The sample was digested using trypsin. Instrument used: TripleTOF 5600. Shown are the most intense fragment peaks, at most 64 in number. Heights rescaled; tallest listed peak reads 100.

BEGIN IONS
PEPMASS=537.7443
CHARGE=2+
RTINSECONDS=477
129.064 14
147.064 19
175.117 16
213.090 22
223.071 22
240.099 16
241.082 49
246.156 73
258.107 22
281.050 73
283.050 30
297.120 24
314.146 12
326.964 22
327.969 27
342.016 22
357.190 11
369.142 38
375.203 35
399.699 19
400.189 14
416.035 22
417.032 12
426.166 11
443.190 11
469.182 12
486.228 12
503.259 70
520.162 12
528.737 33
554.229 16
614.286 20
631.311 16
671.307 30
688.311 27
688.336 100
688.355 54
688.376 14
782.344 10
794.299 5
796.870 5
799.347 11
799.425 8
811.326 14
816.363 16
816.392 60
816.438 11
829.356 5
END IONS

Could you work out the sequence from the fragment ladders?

The precursor, m/z 537.7443 with charge state 2+, has neutral mass 1073.474 Da.

The y-ion series, read from the C-terminus, with a start of 19.018 (water plus a proton):
y1 175.117: +156.099 = R
y2 246.156: +71.039 = A
y3 375.203: +129.047 = E
y4 503.259: +128.056 = Q
y5 631.311: +128.052 = Q
y6 688.336: +57.025 = G
y7 816.392: +128.056 = Q
From the last y ion to the intact peptide (MH+): 258.09 = a gap consistent with E + E

What the steps support is (258.09 Da)QGQQEAR; they leave the rest open.

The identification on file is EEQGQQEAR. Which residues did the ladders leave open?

EE weighs 258.085, for the gap of 258.09.
The whole peptide comes to 1073.474 Da, against 1073.474 measured.

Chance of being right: 99%
Peak annotations: y1 (175.117), int EQ-H2O (240.099), b2-H2O (241.082), y2 (246.156), int EQ (258.107), int QGQ (314.146), y3-H2O (357.190), b3-H2O (369.142), y3 (375.203), y7-H2O²⁺ (399.699), y7-NH3²⁺ (400.189), b4-H2O (426.166), int EQGQ (443.190), y4-NH3 (486.228), y4 (503.259), precursor-H2O²⁺ (528.737), b5-H2O (554.229), y5-NH3 (614.286), y5 (631.311), y6-NH3 (671.307), y6 (688.336), b7-H2O (811.326), y7 (816.392)